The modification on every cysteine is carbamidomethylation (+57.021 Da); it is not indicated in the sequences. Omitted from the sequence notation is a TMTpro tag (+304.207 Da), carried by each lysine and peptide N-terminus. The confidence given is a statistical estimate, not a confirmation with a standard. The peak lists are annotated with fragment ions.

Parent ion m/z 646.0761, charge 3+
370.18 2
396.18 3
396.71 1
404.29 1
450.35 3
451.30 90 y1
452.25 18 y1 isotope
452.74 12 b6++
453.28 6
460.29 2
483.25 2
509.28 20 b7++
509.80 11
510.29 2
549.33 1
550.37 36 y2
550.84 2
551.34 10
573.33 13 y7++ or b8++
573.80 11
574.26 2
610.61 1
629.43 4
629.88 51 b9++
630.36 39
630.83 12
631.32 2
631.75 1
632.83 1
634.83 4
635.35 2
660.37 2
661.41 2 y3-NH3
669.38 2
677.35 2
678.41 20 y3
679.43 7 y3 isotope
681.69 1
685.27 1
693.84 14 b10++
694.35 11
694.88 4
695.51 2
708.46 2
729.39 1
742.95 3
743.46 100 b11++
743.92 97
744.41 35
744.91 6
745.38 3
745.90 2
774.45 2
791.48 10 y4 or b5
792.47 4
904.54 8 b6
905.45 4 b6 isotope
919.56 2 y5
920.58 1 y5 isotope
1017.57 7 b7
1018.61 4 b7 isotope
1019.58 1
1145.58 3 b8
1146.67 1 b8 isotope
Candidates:
#1 VTTANILQLQVK - 99%
Chemical formula: C75[13C]14H156N18[15N]4O24
Monoisotopic mass: 1935.2014 Da
Error: +2.6 ppm
Bonds covered: 6 of 11
Neutral mass: 1935.206 Da
Residues whose order the peaks leave open: V1-I6

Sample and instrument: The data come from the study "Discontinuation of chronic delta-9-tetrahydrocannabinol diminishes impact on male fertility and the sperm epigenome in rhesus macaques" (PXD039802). The sample was taken from Macaca mulatta. Recorded for this sample: run type: fraction series; material: seminal fluid; mixed conditions: pre-THC, moderate THC, heavy THC and post-discontinuation samples plus pooled reference. Proteins were digested with trypsin. What were the spectra measured on? Orbitrap Fusion. Fragment m/z values are accurate only to about 0.5.